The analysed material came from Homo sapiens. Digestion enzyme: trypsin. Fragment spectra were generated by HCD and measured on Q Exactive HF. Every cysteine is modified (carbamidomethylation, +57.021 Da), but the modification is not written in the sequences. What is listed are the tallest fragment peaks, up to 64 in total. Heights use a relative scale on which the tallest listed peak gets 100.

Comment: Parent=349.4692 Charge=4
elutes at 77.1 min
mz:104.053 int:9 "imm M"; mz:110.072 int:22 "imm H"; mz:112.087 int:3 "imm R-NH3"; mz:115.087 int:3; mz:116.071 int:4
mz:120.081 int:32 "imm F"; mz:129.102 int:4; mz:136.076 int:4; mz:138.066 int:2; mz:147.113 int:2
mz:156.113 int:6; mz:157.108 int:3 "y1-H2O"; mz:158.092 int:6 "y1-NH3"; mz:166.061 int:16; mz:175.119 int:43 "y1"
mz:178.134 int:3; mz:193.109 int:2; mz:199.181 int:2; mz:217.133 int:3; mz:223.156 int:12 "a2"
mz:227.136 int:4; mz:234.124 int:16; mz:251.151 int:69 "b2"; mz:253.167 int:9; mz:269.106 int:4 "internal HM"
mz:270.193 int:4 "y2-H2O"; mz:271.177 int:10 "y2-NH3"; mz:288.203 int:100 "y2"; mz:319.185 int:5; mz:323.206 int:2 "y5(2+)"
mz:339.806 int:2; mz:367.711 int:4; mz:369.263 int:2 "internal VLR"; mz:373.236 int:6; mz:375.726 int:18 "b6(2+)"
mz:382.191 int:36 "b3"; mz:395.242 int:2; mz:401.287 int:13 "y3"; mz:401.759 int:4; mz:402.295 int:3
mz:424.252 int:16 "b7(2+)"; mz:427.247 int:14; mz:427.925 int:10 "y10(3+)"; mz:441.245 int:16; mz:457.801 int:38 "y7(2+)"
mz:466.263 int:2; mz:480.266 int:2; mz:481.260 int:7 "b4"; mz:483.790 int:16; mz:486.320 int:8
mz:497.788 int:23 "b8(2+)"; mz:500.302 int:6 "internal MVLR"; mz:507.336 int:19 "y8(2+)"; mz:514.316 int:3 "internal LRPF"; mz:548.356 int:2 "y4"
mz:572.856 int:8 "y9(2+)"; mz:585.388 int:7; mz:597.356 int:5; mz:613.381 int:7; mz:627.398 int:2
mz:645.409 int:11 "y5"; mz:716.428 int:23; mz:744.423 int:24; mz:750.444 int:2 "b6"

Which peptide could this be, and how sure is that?
LHMVLRPFLLR [firm]

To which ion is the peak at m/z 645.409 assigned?
The ion at m/z 645.409 is y5, corresponding to the last 5 residues (PFLLR), charge 1+.

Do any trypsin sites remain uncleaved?
No missed sites.

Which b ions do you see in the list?
b2, b3, b4, b6, b7 and b8.